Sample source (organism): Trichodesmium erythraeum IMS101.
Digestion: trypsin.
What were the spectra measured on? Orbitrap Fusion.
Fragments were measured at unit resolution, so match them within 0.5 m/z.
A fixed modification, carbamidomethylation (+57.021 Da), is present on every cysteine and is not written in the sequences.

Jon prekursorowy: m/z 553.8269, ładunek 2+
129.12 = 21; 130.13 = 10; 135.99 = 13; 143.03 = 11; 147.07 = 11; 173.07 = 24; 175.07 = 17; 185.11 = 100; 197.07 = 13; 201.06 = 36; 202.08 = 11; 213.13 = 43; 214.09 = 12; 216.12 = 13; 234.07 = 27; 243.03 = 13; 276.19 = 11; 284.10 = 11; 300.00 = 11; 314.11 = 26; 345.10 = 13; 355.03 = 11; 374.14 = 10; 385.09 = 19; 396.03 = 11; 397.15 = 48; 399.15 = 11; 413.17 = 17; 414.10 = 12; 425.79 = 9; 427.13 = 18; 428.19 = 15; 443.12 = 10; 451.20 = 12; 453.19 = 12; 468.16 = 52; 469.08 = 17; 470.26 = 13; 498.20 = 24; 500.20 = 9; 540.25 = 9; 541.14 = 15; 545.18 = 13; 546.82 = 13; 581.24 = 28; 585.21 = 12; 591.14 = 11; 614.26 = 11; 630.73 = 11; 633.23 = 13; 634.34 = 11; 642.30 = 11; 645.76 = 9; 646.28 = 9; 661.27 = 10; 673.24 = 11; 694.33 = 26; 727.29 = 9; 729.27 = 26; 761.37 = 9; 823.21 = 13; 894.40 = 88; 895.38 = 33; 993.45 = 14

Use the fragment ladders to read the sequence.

The neutral mass is 1105.639 Da for the 2+ precursor at m/z 553.8269.

Here is the y series, read from the C-terminus and starting from water plus a proton (19.018):
y1 147.07: +128.05 = K/Q
y2 234.07: +87.00 = S
y3 397.15: +163.08 = Y
y4 468.16: +71.01 = A
y5 581.24: +113.08 = L/I
y6 694.33: +113.09 = L/I
y8 894.40: +200.07 = a gap that fits A + E, or L/I + S, or T + V (order open)
y9 993.45: +99.05 = V
MH+ minus the last y ion: 113.20 = L/I

b series from the N-terminal end, starting value H+ (1.007):
b2 213.13: +212.12 = a gap that fits D + P, or L/I + V (order open)
b3 284.10: +70.97 = A
b4 413.17: +129.07 = E

The peptide matched here is IVAELIAYSK; its mass is calculated as 1105.638 Da. The steps do not tell L from I or K from Q, so the letters chosen there are not shown by the ladders.

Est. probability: 0.99
Fragment ions: 135.99 = immonium Y, 147.07 = y1, 185.11 = a2, 213.13 = b2, 234.07 = y2, 284.10 = b3, 385.09 = a4, 397.15 = y3, 413.17 = b4, 468.16 = y4, 469.08 = y4 isotope, 581.24 = y5, 694.33 = y6, 894.40 = y8, 895.38 = y8 isotope, 993.45 = y9